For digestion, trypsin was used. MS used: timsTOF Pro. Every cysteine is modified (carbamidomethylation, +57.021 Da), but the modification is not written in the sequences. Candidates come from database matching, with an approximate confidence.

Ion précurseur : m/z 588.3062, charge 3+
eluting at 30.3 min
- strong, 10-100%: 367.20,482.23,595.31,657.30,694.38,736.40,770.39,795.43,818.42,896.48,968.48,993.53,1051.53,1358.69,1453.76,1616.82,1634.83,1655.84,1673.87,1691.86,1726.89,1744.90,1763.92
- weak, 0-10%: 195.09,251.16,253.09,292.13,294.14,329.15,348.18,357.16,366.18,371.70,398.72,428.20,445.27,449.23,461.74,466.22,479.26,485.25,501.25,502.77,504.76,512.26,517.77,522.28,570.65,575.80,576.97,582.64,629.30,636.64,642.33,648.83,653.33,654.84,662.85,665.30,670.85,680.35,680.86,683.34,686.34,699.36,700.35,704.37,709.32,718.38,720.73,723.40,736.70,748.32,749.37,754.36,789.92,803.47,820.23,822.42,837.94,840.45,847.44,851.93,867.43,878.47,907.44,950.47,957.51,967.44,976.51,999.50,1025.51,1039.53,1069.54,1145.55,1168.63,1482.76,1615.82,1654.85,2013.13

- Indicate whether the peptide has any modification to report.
  No.

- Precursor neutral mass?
  The calculation (m/z − 1.00728) × 3 returns 1761.897 Da.

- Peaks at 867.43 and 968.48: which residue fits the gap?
  The match is threonine (T): gap 101.05, residue mass 101.05.

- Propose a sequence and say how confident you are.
  AGYIDHIPTTVLDGYK, probability 0.99

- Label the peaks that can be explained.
  253.09 (int. DH); 292.13 (b_3); 329.15 (b_6^2+); 366.18 (int. IDH); 367.20 (y_3); 482.23 (y_4); 575.80 (b_11-H2O^2+); 582.64 (parent-NH3^3+); 595.31 (y_5); 629.30 (a_6); 657.30 (b_6); 670.85 (y_12-H2O^2+); 694.38 (y_6); 736.40 (y_13^2+); 770.39 (b_7); 795.43 (y_7); 837.94 (y_15-NH3^2+); 867.43 (b_8); 878.47 (y_8-H2O); 896.48 (y_8); 950.47 (b_9-H2O); 968.48 (b_9); 976.51 (y_9-NH3); 993.53 (y_9); 1051.53 (b_10-H2O); 1069.54 (b_10); 1358.69 (y_12); 1453.76 (y_13-H2O); 1616.82 (b_15); 1634.83 (y_14); 1673.87 (y_15-H2O); 1691.86 (y_15)

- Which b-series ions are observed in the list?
  b3, b6, b7, b8, b9, b10 and b15.